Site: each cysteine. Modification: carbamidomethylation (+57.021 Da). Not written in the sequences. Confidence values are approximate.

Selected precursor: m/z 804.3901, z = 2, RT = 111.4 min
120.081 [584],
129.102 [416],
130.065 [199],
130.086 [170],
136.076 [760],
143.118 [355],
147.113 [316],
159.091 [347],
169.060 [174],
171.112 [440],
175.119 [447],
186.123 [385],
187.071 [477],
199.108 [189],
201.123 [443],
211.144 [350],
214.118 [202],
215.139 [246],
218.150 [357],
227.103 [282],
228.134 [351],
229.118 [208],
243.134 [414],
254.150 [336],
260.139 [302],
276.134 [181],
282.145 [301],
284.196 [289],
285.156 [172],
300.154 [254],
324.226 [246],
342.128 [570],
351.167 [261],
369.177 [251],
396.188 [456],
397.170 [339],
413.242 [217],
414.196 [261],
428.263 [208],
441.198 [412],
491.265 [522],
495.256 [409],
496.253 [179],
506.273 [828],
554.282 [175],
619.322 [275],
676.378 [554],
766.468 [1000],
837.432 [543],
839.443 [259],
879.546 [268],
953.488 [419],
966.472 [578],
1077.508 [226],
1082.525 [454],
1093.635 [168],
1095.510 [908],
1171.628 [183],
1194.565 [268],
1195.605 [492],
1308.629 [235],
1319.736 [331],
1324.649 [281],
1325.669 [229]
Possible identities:
* EGLNVEEAFQCIAK, 0.50
* EGINVEEAFQCIAK, 0.50
The sequence fits with Ile and with Leu.
Observed mass: 1606.766 Da
Fragment assignments for the leading candidate: y1 (147.113), y2 (218.150), y4 (491.265), y5 (619.322), y7 (837.432), y8 (966.472), y9 (1095.510), y10 (1194.565), y11 (1308.629), b2 (187.071), b3 (300.154), b4 (414.196), y1-H2O (129.102), y1-NH3 (130.086), y2-NH3 (201.123), y9-H2O (1077.508), b2-H2O (169.060), b3-H2O (282.145), b4-H2O (396.188), b4-NH3 (397.170), b5-H2O (495.256), internal GLN (285.156), F immonium (120.081)
Probable second peptide in the scan: AVIELENYGLPFSR (2+, m/z 804.43): b2 (171.112), y1 (175.119), b3 (284.196), b4 (413.242), y4 (506.273), y6 (676.378), y7 (839.443), y8 (953.488), y9 (1082.525), y10 (1195.605), y11 (1324.649)

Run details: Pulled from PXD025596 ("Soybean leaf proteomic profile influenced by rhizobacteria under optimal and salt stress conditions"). Source organism: Glycine max. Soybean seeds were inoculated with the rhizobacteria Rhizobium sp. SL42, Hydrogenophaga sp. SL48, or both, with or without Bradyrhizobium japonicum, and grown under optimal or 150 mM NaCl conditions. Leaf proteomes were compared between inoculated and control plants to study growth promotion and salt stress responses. Sample details: material: leaf; setting: growth chamber, vermiculite; time: 28 days after planting. The digest was prepared with trypsin. The instrument was Q Exactive HF.